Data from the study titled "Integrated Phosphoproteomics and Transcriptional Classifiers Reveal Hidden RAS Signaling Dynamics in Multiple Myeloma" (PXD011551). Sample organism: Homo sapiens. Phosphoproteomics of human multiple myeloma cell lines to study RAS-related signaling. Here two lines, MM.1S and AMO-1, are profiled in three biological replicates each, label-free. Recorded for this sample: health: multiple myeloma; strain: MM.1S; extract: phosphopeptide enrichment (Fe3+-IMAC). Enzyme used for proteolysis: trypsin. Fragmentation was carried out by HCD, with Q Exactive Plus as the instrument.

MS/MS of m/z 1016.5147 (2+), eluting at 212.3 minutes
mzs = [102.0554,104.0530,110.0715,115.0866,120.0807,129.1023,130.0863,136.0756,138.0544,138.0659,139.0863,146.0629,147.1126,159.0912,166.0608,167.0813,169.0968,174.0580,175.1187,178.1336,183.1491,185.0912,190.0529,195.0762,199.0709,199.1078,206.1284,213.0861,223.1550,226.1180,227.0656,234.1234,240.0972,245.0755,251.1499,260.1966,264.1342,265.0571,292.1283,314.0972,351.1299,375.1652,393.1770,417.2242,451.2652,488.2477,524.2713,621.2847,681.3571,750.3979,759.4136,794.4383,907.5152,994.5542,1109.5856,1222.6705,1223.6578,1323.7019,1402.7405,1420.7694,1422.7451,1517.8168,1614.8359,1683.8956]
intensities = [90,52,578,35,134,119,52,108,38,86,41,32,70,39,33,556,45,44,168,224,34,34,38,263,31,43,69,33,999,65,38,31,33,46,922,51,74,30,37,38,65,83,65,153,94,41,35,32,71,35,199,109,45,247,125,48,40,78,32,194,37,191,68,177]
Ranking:
  HLPS(ph)PPTLDSIITEYLR (99%)
Mods: phosphorylation on S4
Molecular formula: C89H143N22O30P
Precursor error: +3.5 ppm
Intensity explained: 61%
Bonds covered: 12 of 16
From protein: DDB1- and CUL4-associated factor 1 (DCAF1, Q9Y4B6)
Observed mass: 2031.015 Da
Order taken from the database: H1-L2, P3-S4, T13-E14, Y15-L16
Interpreted peaks:
imm E	102.0554
imm H	110.0715
imm Y	136.0756
y1	175.1187
internal-PT	199.1078
a2	223.1550
b2	251.1499
internal-PS(ph)	265.0571
b4-H3PO4	417.2242
y3	451.2652
internal-PPTLD	524.2713
y5	681.3571
y13^2	759.4136
y6	794.4383
y7	907.5152
y8	994.5542
y9	1109.5856
y10	1222.6705
y11	1323.7019
y12	1420.7694
y13	1517.8168
y15-H3PO4	1683.8956